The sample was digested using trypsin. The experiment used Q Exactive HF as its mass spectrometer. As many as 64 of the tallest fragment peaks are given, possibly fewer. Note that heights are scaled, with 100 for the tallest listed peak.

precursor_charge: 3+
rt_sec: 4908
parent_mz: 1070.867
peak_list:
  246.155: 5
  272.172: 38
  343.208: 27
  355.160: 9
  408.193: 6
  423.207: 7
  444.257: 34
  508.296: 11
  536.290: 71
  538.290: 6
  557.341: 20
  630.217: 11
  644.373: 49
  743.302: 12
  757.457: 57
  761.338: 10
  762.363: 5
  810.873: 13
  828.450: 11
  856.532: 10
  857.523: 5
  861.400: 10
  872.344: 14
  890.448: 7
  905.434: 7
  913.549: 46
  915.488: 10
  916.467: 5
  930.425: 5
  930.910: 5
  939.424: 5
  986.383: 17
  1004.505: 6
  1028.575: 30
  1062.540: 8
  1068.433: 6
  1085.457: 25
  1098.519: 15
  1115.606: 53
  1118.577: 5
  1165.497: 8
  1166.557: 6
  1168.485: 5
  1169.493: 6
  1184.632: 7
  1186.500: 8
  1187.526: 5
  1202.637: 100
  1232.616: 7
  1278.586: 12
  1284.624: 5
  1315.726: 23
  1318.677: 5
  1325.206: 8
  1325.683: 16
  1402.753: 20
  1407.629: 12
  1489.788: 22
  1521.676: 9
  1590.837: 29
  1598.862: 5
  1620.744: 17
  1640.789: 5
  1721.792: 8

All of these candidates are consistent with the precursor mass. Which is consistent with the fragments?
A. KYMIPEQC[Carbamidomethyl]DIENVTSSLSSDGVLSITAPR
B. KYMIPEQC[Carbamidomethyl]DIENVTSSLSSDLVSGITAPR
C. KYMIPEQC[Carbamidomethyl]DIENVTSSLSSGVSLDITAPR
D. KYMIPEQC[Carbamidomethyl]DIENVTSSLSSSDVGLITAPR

Answer A: KYMIPEQC[Carbamidomethyl]DIENVTSSLSSDGVLSITAPR. How many b and y ions does each candidate match? 27 for A, 24 for B, 23 for C and 23 for D.

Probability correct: 90%
What each peak is: y2 (272.17), y3 (343.21), y4 (444.26), y5 (557.34), y6 (644.37), y7 (757.46), y8 (856.53), y9 (913.55), y10 (1028.58), y11 (1115.61), y12 (1202.64), y13 (1315.73), y14 (1402.75), y15 (1489.79), y16 (1590.84), b3 (423.21), b4 (536.29), b7 (890.45), b9 (1165.50), b10 (1278.59), b11 (1407.63), b12 (1521.68), b12^2 (761.34), b13 (1620.74), b13^2 (810.87), b14 (1721.79), b14^2 (861.40), y12-H2O (1184.63), b16-H2O^2 (939.42), a4 (508.30), internal PEQ (355.16), internal YMI (408.19), internal PEQC[Carbamidomethyl]D (630.22), internal PEQC[Carbamidomethyl]DI (743.30)